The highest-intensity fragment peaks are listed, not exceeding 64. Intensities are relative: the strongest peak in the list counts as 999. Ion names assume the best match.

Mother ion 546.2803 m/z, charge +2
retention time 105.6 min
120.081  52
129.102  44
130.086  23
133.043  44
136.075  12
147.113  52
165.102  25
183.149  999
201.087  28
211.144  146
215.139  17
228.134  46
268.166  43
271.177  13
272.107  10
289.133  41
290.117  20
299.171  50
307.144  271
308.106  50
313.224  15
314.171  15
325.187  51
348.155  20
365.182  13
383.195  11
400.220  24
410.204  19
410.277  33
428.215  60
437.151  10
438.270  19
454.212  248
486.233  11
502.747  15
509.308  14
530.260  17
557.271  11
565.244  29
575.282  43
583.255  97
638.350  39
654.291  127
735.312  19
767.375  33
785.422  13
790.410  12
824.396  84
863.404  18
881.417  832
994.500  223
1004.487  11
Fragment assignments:
147.113  y1
307.144  y2
454.212  y3
583.255  y4
654.291  y5
767.375  y6
824.396  y7
881.417  y8
994.500  y9
211.144  b2
268.166  b3
325.187  b4
438.270  b5
509.308  b6
638.350  b7
785.422  b8
129.102  y1-H2O
130.086  y1-NH3
289.133  y2-H2O
290.117  y2-NH3
565.244  y4-H2O
863.404  y8-H2O
183.149  a2
410.277  a5
201.087  int AE
228.134  int IGG
299.171  int GGLA
308.106  int FC(cam)
314.171  int LAE
348.155  int AEF
437.151  int EFC(cam)
120.081  imm(F)
133.043  imm(C(cam))
Call: PIGGLAEFC(cam)K [0.99]
Modifications: carbamidomethylation on C9 | Molecular formula: C49H78N12O14S | Monoisotopic mass: 1090.5481 Da | Bond coverage: 9 of 9 | Protein match: Aspartate aminotransferase, mitochondrial (GOT2, P00505) | Location: 98-107

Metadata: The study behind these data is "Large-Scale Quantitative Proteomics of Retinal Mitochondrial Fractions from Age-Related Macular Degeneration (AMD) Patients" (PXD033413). Sample organism: Homo sapiens. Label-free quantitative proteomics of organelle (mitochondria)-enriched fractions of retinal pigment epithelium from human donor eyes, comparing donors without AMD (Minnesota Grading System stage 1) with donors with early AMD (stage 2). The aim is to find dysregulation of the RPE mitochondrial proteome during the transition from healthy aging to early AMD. Conditions of this sample: material: retinal pigment epithelium, organelle-enriched fraction; clinical group: early AMD (Minnesota Grading System stage 2). Proteolysis: trypsin. The instrument was Orbitrap Fusion Lumos.